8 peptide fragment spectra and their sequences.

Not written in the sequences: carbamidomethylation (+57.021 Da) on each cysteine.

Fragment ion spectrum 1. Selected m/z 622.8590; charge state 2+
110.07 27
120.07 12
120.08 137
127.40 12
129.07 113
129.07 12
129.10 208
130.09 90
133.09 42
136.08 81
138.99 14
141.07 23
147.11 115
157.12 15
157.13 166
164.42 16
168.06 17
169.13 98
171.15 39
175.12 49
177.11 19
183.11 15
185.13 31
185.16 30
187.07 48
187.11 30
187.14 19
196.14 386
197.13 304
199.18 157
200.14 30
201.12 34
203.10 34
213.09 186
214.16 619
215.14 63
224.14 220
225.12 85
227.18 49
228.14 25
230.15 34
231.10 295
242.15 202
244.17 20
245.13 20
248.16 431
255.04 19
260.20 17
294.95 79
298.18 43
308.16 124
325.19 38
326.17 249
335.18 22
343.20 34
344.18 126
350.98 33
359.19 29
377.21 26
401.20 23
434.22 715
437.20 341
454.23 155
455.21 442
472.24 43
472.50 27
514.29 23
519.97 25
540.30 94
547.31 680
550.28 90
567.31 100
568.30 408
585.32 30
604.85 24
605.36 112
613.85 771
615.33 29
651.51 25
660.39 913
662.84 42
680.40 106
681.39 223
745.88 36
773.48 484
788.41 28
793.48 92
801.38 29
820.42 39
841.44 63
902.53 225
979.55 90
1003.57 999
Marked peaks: y1 at 147.11, y2 at 248.16, y3 at 377.21, y4 at 434.22, y5 at 547.31, y6 at 660.39, y7 at 773.48, y8 at 902.53, y9 at 1003.57, b2 at 242.15, b3 at 343.20, b4 at 472.24, y1-H2O at 129.10, y1-NH3 at 130.09, y2-H2O at 230.15, y3-H2O at 359.19, b2-H2O at 224.14, b2-NH3 at 225.12, b3-H2O at 325.19, b3-NH3 at 326.17, b4-H2O at 454.23, b4-NH3 at 455.21, b5-H2O at 567.31, b5-NH3 at 568.30, b6-H2O at 680.40, b6-NH3 at 681.39, b7-H2O at 793.48, b9-H2O at 979.55, a2 at 214.16, precursor-H2O++ at 613.85, internal-GE at 187.07, internal-IT-CO at 187.14, internal-IT-H2O at 197.13, internal-II-CO at 199.18, internal-TE-CO at 203.10, internal-TE-H2O at 213.09, internal-IT at 215.14, internal-II at 227.18, internal-TE at 231.10, internal-ITE at 344.18
First choice: QITEIILGETK
Estimated confidence: 99%
Mods: none
Cleavages seen: 9 of 10

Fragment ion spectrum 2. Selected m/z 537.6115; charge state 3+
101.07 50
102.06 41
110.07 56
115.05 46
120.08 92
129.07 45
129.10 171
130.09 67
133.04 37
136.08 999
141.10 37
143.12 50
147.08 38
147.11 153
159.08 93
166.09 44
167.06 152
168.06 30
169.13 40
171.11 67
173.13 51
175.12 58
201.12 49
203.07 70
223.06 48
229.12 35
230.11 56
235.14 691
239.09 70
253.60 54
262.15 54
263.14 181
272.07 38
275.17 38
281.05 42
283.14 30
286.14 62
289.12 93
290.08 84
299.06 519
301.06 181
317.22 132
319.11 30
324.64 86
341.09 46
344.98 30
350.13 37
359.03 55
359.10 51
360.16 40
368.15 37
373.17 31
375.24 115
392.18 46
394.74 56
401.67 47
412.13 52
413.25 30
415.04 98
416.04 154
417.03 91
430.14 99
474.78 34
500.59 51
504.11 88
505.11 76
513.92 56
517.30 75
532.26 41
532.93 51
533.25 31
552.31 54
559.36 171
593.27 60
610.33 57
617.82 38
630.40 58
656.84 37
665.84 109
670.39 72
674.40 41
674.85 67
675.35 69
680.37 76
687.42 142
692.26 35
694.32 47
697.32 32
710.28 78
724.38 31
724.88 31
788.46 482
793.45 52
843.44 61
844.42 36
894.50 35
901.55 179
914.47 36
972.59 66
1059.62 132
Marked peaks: y5 at 559.36, y6 at 687.42, y7 at 788.46, y7++ at 394.74, y8 at 901.55, y9 at 972.59, y10 at 1059.62, y11++ at 610.33, y12++ at 674.85, y13++ at 724.38, b2 at 263.14, b3 at 392.18, b6 at 710.28, y1-H2O at 115.05, y4-H2O at 413.25, y6-NH3 at 670.39, y12-H2O++ at 665.84, a2 at 235.14, internal-CSA at 319.11, imm. Q at 101.07, imm. E at 102.06, imm. C(cam) at 133.04, imm. Y at 136.08, y12++ isotope at 675.35, y13++ isotope at 724.88
First choice: YVECSALTQKGLKN
Estimated confidence: 99%
Mods: only the fixed ones
Cleavages seen: 9 of 13

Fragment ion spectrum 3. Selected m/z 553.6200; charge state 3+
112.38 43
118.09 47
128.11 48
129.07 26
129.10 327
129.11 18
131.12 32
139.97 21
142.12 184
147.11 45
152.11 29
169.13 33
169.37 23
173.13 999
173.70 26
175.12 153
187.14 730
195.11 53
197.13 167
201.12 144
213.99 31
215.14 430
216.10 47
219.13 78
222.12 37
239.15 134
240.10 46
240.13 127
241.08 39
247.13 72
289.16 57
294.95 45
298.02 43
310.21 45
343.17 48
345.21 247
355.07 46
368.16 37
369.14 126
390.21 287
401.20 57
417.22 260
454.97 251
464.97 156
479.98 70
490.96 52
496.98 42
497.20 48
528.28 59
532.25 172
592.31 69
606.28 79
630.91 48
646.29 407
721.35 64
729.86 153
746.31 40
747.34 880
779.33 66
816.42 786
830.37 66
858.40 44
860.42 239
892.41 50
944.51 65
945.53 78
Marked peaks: y1 at 175.12, y2 at 289.16, y3 at 417.22, y4 at 532.25, y5 at 646.29, y6 at 747.34, y7 at 860.42, b3 at 343.17
First choice: [Carbamyl]-GNKNKITITNDQNR
Estimated confidence: 90%
Mods: carbamylation on the N-terminus
Cleavages seen: 8 of 13

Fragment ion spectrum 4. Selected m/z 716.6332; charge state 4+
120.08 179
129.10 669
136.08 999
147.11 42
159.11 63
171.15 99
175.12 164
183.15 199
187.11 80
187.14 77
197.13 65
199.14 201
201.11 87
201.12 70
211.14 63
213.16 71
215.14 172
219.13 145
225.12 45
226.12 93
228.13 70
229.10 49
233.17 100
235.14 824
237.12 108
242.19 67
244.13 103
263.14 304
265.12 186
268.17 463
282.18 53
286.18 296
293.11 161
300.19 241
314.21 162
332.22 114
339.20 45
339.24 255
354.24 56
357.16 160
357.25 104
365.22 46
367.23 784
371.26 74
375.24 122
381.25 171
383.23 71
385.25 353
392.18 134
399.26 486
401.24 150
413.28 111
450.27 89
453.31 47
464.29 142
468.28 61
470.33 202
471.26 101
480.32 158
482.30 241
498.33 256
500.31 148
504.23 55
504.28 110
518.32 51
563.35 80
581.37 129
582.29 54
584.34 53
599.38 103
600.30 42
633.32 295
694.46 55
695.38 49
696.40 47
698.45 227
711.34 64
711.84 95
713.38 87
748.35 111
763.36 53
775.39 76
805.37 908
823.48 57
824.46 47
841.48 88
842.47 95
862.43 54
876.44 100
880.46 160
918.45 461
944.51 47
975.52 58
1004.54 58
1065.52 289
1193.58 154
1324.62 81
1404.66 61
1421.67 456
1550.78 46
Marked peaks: y1 at 175.12, y3 at 375.24, y4 at 504.28, y5 at 633.32, y6 at 748.35, y7 at 805.37, y8 at 918.45, y9 at 1065.52, y10 at 1193.58, y11 at 1324.62, y12 at 1421.67, y12++ at 711.34, y13++ at 775.39, y15++ at 880.46, y16++ at 944.51, y21+++ at 824.46, b2 at 263.14, b3 at 392.18, b7 at 862.43, b8 at 975.52, y4-NH3++ at 244.13, y12-NH3 at 1404.66, a2 at 235.14, internal-LKP at 339.24, internal-PMQ at 357.16, internal-LDKN at 471.26, internal-PMQF at 504.23, imm. F at 120.08, imm. Y at 136.08, y12++ isotope at 711.84
First choice: VYELDKNLKPIKPMQFLGDEETVR at M+1
Estimated confidence: 90%
Mods: none
Cleavages seen: 17 of 23

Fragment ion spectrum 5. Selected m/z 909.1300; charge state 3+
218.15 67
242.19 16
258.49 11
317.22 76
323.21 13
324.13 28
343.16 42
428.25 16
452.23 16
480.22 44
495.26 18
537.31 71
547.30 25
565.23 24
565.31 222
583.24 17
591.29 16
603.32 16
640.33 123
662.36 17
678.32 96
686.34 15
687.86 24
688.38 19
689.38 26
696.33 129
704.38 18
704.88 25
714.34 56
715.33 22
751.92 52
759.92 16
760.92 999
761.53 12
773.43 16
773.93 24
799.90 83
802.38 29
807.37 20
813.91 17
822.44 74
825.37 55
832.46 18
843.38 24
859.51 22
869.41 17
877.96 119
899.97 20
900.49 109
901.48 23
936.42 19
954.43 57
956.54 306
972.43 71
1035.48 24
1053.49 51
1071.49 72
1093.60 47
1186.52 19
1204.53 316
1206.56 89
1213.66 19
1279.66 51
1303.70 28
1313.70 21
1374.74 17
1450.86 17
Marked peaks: y2 at 218.15, y3 at 317.22, y7 at 689.38, y10 at 956.54, y11 at 1093.60, y11++ at 547.30, y13 at 1279.66, y13++ at 640.33, y14++ at 704.38, y15++ at 760.92, y12-NH3++ at 603.32, y15-H2O++ at 751.92, internal-KI at 242.19, internal-GEH at 324.13, internal-GDVA at 343.16, internal-IKGE at 428.25, internal-KGEH at 452.23, y14++ isotope at 704.88
First choice: [Carbamyl]-LFCSEYHPKIKGEHPGLSIGDVAK
Estimated confidence: 90%
Mods: carbamylation on the N-terminus
Cleavages seen: 8 of 23

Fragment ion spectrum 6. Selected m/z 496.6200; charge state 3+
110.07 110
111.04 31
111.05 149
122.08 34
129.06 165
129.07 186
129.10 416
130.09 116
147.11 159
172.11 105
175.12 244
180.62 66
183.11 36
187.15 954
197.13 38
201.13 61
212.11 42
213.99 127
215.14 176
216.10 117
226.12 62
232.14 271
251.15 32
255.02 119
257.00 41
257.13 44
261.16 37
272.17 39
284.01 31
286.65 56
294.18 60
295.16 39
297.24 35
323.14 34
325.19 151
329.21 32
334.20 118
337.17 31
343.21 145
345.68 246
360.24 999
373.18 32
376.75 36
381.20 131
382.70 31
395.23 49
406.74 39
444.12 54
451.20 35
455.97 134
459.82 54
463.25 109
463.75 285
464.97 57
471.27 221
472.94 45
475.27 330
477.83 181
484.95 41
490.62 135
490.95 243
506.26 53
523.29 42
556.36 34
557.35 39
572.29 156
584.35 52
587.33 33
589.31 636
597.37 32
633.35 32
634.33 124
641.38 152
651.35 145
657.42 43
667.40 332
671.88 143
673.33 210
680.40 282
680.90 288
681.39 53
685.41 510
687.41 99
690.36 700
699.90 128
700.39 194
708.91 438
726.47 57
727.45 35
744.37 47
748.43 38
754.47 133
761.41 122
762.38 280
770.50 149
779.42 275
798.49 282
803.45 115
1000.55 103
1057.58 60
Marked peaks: y1 at 175.12, y2 at 232.14, y3 at 360.24, y3++ at 180.62, y4 at 475.27, y5 at 589.31, y5++ at 295.16, y6 at 690.36, y6++ at 345.68, y7 at 803.45, y12++ at 680.40, y3-NH3++ at 172.11, y5-NH3 at 572.29, y5-NH3++ at 286.65, y6-NH3 at 673.33, y6-NH3++ at 337.17, y9-NH3 at 1000.55, y12-NH3++ at 671.88, precursor-NH3+++ at 490.95, y12++ isotope at 680.90
First choice: KVN[Deamidated]KITITNDKGR
Estimated confidence: 90%
Mods: deamidation on N3
Cleavages seen: 8 of 12

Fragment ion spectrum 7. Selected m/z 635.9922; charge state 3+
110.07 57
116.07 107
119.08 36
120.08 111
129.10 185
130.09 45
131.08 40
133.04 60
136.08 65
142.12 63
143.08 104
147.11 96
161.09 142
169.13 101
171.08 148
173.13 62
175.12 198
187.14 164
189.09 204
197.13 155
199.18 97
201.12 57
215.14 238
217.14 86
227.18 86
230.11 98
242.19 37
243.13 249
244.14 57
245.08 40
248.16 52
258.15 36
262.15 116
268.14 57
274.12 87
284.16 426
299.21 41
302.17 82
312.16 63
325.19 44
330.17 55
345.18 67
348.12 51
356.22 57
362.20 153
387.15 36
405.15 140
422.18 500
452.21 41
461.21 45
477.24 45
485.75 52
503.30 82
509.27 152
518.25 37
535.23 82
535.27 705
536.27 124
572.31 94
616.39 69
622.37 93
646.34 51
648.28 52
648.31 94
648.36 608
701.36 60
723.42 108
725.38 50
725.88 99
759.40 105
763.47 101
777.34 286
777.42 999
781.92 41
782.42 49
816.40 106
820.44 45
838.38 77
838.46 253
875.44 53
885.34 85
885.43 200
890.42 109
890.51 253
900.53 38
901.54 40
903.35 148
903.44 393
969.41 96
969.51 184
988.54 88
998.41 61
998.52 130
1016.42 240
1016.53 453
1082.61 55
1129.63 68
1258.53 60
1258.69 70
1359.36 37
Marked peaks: y1 at 175.12, y2 at 262.15, y3 at 422.18, y4 at 535.27, y4++ at 268.14, y5 at 648.36, b3 at 299.21, b6 at 572.31, b7 at 701.36, b9++ at 452.21, y2-H2O at 244.14, y3-NH3 at 405.15, y4-NH3 at 518.25, imm. C(cam) at 133.04
First choice: KGLGTDEDSLIEIICSR
Estimated confidence: 90%
Mods: only the fixed ones
Cleavages seen: 9 of 16

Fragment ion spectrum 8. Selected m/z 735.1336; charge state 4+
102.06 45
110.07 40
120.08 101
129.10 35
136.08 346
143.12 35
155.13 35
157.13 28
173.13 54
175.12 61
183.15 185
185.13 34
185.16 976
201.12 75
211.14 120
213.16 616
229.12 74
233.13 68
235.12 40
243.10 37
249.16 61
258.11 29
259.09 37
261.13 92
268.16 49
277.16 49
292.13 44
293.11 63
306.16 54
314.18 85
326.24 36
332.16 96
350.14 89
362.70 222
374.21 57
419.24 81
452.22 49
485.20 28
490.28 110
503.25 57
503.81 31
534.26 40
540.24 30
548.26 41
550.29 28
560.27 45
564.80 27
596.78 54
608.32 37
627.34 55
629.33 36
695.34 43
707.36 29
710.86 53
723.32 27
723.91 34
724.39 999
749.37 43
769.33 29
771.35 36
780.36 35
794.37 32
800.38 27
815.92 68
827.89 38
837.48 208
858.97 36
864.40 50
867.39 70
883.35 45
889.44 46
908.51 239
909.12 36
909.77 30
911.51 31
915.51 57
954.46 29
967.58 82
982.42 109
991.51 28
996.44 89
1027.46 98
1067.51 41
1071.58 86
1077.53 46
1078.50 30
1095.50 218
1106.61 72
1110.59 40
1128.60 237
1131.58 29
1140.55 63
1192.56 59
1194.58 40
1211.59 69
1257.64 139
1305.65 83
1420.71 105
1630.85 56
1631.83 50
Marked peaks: y1 at 175.12, y2 at 306.16, y3 at 419.24, y4 at 490.28, y5 at 627.34, y5++ at 314.18, y6 at 724.39, y6++ at 362.70, y7 at 837.48, y8 at 908.51, y9 at 1071.58, y10 at 1128.60, y10++ at 564.80, y11 at 1257.64, y12 at 1420.71, y12++ at 710.86, y14 at 1630.85, y14++ at 815.92, y25+++ at 909.12, b2 at 213.16, b3 at 326.24, y6-NH3 at 707.36, y20-H2O++ at 1110.59, a2 at 185.16, internal-AL-CO at 157.13, internal-VT-CO at 173.13, internal-PI-CO at 183.15, internal-AL at 185.13, internal-VT at 201.12, internal-PI at 211.14, internal-LD at 229.12, internal-PH at 235.12, internal-IY-CO at 249.16, internal-IY at 277.16, internal-GYA at 292.13, internal-YE at 293.11, internal-YEG at 350.14, internal-PIY at 374.21, internal-VTHN at 452.22, internal-PIYE at 503.25, internal-PHAIM at 550.29, internal-PIYEG at 560.27, imm. E at 102.06, imm. H at 110.07, imm. Y at 136.08
First choice: IVLDSGDGVTHNVPIYEGYALPHAIMR
Estimated confidence: 99%
Mods: none
Cleavages seen: 15 of 26

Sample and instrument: This sample is of Homo sapiens origin. The data were collected using HCD fragmentation.